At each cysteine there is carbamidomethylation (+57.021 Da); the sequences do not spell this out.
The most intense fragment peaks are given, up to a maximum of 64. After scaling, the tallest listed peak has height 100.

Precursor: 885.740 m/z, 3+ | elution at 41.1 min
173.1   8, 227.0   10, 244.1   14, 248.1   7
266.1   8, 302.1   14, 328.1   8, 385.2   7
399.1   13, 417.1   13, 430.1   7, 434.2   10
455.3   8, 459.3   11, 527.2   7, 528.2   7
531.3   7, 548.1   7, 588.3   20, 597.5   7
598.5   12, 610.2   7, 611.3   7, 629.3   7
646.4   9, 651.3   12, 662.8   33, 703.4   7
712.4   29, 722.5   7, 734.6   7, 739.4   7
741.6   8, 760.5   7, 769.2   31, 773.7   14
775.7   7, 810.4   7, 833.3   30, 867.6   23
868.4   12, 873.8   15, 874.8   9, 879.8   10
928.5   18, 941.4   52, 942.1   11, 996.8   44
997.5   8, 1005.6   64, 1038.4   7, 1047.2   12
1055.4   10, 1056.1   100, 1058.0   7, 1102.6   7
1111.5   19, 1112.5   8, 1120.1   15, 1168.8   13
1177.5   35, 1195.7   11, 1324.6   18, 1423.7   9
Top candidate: DGEDQTQDTELVETR[Label:13C(6)15N(4)]PAGDGTFQK[Label:13C(6)15N(2)]
Probability correct: 99%
Mods: a heavy SILAC label on R15 and a heavy SILAC label on K24
Formula: C96[13C]12H169N25[15N]6O46
Monoisotopic mass: 2654.2063 Da
Matched intensity: 63%
Backbone bonds with an ion: 17 of 23
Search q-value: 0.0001
Precursor neutral mass: 2654.198 Da
Fragment ions:
173.1 → b2
266.1 → y2-17 or y4(2+)
302.1 → b3
399.1 → b4-18
417.1 → b4
430.1 → y3
527.2 → b5-18
531.3 → y4
548.1 → y10(2+)
588.3 → y5
598.5 → y11(2+)
646.4 → b6
662.8 → y12(2+)
703.4 → y6
712.4 → y13(2+)
769.2 → y14(2+)
833.3 → y15(2+)
879.8 → precursor-18(3+)
928.5 → y9
941.4 → y17(2+)
1005.6 → y18(2+)
1047.2 → y19-18(2+)
1056.1 → y19(2+)
1120.1 → y20(2+)
1168.8 → y21-18(2+)
1177.5 → y21(2+)
1195.7 → y11
1324.6 → y12
1423.7 → y13

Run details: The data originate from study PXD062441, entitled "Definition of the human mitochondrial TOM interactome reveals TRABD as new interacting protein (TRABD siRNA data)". Source organism: Homo sapiens. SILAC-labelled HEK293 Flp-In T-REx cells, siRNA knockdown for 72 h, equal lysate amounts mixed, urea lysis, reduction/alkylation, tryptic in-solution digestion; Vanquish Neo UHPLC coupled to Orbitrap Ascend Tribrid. The sample: strain: HEK293 Flp-In T-REx; material: whole cell lysate; medium: SILAC DMEM high glucose with 10% dialyzed FBS; time: 72 h after siRNA transfection; silac mix: TRABD siRNA versus non-targeting siRNA. Peptides were generated by digestion with trypsin. Fragmentation by HCD; spectra measured on Orbitrap Ascend. Fragments were measured at unit resolution, so match them within 0.5 m/z.